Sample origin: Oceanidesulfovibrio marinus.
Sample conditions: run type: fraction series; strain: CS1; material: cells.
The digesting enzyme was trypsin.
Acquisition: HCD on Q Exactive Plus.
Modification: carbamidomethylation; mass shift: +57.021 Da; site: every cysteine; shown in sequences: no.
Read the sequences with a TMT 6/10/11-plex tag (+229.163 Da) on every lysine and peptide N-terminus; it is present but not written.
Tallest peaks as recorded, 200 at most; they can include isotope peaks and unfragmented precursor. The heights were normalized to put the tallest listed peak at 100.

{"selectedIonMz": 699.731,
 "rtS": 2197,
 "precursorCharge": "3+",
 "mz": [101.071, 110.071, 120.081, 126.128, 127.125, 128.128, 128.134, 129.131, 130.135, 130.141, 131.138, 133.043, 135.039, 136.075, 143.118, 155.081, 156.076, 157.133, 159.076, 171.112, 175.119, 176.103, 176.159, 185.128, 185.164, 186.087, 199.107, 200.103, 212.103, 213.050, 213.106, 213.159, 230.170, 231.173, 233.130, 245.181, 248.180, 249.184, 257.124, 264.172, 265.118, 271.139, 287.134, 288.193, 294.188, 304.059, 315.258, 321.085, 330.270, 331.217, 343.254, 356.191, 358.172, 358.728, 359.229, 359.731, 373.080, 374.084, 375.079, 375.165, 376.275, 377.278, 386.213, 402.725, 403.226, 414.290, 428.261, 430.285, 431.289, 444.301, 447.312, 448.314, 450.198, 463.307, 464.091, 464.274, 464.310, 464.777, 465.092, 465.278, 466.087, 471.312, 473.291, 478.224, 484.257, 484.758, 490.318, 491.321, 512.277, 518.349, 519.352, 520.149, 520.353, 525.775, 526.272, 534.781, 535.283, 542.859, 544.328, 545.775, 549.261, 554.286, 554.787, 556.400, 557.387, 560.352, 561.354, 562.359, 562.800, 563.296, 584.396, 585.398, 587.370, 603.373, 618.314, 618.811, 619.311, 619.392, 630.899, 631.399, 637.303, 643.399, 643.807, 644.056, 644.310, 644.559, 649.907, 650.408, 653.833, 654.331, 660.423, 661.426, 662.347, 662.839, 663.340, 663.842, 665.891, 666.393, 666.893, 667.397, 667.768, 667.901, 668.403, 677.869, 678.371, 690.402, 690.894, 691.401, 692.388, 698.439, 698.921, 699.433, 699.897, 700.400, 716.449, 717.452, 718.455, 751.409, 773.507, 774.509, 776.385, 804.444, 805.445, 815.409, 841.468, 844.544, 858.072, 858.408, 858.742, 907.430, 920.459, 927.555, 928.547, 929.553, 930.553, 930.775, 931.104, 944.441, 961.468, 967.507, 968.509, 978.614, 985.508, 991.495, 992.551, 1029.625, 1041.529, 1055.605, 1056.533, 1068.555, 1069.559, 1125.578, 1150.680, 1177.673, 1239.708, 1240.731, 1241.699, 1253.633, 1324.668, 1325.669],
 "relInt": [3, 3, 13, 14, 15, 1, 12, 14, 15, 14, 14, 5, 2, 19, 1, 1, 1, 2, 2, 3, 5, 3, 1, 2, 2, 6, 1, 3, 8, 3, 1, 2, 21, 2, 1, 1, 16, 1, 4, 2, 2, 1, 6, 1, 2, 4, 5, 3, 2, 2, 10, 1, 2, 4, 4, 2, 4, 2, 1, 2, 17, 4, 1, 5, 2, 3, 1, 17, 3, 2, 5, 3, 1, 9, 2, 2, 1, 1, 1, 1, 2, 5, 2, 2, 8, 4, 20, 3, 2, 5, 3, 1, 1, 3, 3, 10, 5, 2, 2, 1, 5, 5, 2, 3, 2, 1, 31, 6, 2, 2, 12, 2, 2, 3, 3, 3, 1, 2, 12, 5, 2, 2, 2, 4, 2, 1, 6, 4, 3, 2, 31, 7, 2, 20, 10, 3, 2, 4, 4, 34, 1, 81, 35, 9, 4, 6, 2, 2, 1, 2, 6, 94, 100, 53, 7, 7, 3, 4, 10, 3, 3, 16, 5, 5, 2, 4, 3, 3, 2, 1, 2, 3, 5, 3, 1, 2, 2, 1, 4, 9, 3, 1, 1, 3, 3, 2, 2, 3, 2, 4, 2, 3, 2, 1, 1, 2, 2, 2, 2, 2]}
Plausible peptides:
#1 TVPYNYTGQAIVANK - 99%
Modified residues: only the fixed ones
Molecular formula: C90[13C]8H155N21[15N]2O27
Monoisotopic mass: 2096.1672 Da
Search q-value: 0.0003
Termini: one end was not made by the enzyme
Peak annotations:
101.071  immonium Q
126.128  reporter
127.125  reporter
128.128  reporter
128.134  reporter
129.131  reporter
130.135  reporter
130.141  reporter
131.138  reporter
136.075  immonium Y
230.170  whole tag
231.173  whole tag isotope
257.124  internal GQA
287.134  internal TGQ
331.217  b1
358.172  internal TGQA
375.165  internal PYN
376.275  y1
377.278  y1 isotope
430.285  b2
431.289  b2 isotope
450.198  internal YTGQ
473.291  y2-NH3
490.318  y2
491.321  y2 isotope
544.328  y3-NH3
561.354  y3
562.359  y3 isotope
643.399  y4-NH3
660.423  y4
661.426  y4 isotope
690.402  b4
691.401  b4 isotope
773.507  y5
774.509  y5 isotope
804.444  b5
805.445  b5 isotope
844.544  y6
967.507  b6
968.509  b6 isotope
1029.625  y8
1068.555  b7
1069.559  b7 isotope
1125.578  b8
1253.633  b9
1324.668  b10
1325.669  b10 isotope